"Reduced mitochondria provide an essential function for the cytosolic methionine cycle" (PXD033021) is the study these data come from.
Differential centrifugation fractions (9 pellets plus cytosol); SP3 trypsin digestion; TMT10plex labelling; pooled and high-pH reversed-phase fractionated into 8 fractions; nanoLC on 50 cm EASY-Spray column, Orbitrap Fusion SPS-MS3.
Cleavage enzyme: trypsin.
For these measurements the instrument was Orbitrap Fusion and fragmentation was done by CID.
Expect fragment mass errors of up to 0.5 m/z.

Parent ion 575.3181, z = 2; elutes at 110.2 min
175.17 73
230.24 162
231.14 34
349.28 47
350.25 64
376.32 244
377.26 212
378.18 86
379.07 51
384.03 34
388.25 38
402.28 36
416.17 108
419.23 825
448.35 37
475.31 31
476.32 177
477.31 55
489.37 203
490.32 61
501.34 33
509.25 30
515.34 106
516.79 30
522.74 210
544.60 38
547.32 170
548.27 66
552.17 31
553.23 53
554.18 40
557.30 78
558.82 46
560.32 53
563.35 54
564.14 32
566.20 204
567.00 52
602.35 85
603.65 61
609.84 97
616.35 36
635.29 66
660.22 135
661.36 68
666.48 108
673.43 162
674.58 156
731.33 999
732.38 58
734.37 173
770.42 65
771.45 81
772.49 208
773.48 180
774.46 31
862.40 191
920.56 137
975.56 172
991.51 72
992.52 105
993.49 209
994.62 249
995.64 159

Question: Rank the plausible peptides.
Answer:
1. (+229.16)-WVTDMLR (0.99)

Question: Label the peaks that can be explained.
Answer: 731.33 = b4 | 419.23 = y3 | 566.20 = p-H2O²⁺ | 862.40 = b5 | 734.37 = y6 | 975.56 = b6 | 416.17 = b1 | 515.34 = b2 | 175.17 = y1 | 635.29 = y5 | 732.38 = b4 13C | 388.25 = a1 | 616.35 = b3 | 402.28 = y3-NH3

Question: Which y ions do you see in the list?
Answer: y1, y3, y5 and y6.

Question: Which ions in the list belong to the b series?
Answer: b1, b2, b3, b4, b5 and b6.

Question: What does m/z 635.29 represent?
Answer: That peak, m/z 635.29, is y5: the last 5 residues (TDMLR), charge 1+.